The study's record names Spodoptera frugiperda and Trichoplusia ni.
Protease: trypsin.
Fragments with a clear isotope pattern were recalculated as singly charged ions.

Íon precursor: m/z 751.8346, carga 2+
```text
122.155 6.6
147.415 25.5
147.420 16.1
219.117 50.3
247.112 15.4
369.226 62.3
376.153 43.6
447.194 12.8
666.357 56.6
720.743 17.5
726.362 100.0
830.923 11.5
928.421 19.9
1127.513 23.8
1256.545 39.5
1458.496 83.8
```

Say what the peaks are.
a2 at 219.117; b2 at 247.112; y3 at 369.226; b3 at 376.153; b4 at 447.194; y6 at 726.362; y8 at 928.421; y10 at 1127.513; y11 at 1256.545

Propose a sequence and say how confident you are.
M[Oxidation]VEAQSDPMEPPR
ID confidence: confident
Could also be: none close

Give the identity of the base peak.
m/z 726.362, ion y6, the last 6 residues (PMEPPR), charge 1+.

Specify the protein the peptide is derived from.
Puff-specific protein Bx42 (LOC118276925, A0A2H1V407, Spodoptera frugiperda), residues 198 to 210; the same sequence is also encoded elsewhere (other genes: 2).